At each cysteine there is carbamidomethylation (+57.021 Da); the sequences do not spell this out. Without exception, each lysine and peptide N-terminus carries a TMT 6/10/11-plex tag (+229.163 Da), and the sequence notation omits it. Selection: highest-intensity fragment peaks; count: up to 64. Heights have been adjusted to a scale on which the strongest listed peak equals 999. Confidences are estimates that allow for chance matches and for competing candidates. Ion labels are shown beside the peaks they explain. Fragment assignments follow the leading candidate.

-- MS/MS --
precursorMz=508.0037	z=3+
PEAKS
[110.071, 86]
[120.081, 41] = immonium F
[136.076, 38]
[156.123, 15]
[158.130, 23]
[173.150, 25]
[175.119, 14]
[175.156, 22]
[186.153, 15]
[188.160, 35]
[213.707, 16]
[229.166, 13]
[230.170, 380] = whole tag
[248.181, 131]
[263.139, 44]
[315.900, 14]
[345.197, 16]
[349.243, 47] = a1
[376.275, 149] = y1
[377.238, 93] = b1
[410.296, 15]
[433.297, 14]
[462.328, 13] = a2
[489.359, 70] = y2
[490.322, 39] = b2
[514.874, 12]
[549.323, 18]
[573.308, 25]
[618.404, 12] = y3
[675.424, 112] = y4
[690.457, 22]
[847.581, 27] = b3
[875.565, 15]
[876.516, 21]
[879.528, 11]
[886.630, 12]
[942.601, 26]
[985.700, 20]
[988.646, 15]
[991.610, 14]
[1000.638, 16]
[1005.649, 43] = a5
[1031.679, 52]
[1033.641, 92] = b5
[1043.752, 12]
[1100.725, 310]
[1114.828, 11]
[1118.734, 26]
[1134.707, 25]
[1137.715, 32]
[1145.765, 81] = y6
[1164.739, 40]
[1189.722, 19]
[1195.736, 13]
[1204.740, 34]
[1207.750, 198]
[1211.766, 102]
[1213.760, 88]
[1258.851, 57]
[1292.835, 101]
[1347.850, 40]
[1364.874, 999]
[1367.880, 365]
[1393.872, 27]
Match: FIKGEIK, very strong
Elemental formula: C64[13C]12H127N12[15N]3O16
Intensity explained: 27%
Backbone bonds with an ion: 6 of 6
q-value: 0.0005
Protein match: Gap junction beta-2 protein (GJB2, P29033)
Location: 106-112
Species: Homo sapiens

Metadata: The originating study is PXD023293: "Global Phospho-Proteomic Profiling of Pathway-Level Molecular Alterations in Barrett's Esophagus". The sample originates from Homo sapiens. The sample: material: esophageal biopsy; multiplexed: Barrett's esophagus, paired adjacent normal and non-Barrett's control biopsies. Proteolysis: trypsin. Data were collected on Q Exactive HF-X. The peak lists were processed by MaxQuant, which moves fragments of known charge to their 1+ m/z.